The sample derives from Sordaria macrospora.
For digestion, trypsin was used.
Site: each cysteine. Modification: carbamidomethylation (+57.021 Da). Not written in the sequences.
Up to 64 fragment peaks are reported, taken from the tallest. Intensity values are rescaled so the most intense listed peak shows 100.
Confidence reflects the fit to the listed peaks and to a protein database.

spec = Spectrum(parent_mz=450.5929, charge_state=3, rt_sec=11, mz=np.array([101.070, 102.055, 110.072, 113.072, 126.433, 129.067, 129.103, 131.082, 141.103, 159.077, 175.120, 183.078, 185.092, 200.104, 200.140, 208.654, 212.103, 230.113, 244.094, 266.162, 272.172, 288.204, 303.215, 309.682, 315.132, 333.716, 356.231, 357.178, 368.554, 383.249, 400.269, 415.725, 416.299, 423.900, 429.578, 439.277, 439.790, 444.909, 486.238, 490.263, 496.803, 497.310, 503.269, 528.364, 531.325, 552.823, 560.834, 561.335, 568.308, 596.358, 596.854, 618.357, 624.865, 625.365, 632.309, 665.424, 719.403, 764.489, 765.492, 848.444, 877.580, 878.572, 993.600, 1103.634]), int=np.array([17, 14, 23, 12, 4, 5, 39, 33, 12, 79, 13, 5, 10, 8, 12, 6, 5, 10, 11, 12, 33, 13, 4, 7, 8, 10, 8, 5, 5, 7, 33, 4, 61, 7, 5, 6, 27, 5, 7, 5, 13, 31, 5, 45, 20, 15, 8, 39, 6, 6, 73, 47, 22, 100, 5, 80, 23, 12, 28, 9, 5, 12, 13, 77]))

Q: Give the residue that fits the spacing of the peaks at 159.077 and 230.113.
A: Spacing 71.036 -> alanine (A), residue mass 71.037.

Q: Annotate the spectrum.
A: 175.120 y1+ +R, 272.172 y2+ +P, 400.269 y3+ +K, 528.364 y4+ +K, 665.424 y5+ +H, 764.489 y6+ +V, 877.580 y7+ +L, 496.803 y8++ +D, 560.834 y9++ +Q, 596.358 y10++ +A, 624.865 y11++ +G, 159.077 b2+ +TG, 230.113 b3+ +A, 1103.634 y9-NH3+, 212.103 b3-H2O+, 131.082 a2+, 315.132 internal-AQD, 357.178 internal-QDL, 101.070 Imm-Q, 110.072 Imm-H

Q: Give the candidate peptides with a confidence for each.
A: TGAQDLVHKKPR [confident, 99%]

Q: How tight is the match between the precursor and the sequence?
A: m/z (calc) = 450.5931; error = -0.5 ppm.

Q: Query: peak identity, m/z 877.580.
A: m/z 877.580, ion y7+, the last 7 residues (LVHKKPR), charge 1+.

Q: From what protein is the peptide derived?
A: Uncharacterized protein (SMACR_01839, A0A8S9A0M4), residues 230 to 241.

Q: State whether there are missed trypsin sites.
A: 1 (after K9).